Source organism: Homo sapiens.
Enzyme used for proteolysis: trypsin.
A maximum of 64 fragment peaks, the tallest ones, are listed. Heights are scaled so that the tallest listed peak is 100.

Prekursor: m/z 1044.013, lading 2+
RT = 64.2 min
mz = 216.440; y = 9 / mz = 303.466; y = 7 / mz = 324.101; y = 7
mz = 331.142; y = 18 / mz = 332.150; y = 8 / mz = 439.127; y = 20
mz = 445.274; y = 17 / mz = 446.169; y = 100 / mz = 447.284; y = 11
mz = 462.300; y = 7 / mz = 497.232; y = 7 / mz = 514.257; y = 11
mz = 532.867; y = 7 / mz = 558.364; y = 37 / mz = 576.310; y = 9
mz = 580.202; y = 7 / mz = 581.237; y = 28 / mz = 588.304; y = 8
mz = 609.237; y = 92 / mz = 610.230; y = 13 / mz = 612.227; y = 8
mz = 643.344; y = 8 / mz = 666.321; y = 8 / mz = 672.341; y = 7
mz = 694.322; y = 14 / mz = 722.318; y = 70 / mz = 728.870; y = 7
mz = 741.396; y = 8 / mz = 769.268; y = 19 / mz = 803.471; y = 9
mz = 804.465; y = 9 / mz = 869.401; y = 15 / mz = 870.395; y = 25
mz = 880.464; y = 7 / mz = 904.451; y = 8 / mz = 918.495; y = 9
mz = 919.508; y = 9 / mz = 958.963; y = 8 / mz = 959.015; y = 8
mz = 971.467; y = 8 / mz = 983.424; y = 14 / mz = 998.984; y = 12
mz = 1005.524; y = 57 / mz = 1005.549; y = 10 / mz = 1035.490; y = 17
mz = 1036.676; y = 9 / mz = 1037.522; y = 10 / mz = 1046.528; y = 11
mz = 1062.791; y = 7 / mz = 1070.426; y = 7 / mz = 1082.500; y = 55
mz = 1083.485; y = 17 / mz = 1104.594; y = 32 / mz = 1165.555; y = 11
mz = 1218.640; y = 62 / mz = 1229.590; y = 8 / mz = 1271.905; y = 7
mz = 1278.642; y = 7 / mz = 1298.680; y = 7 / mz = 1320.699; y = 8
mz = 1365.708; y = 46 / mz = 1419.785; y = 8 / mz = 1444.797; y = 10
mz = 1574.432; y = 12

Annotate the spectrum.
{"445.274": "y4", "558.364": "y5", "803.471": "y8", "918.495": "y9", "1005.524": "y10", "1104.594": "y11", "1218.640": "y12", "1365.708": "y13", "958.963": "y17^2", "331.142": "b2", "446.169": "b3", "609.237": "b4", "722.318": "b5", "869.401": "b6", "983.424": "b7", "1082.500": "b8", "694.322": "a5", "1035.490": "precursor-17^2", "439.127": "int C[Carbamidomethyl]DY"}

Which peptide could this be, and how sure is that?
[Carbamidomethyl]-IC[Carbamidomethyl]DYLFNVSDSSALNLAK
Chance of being right: 90%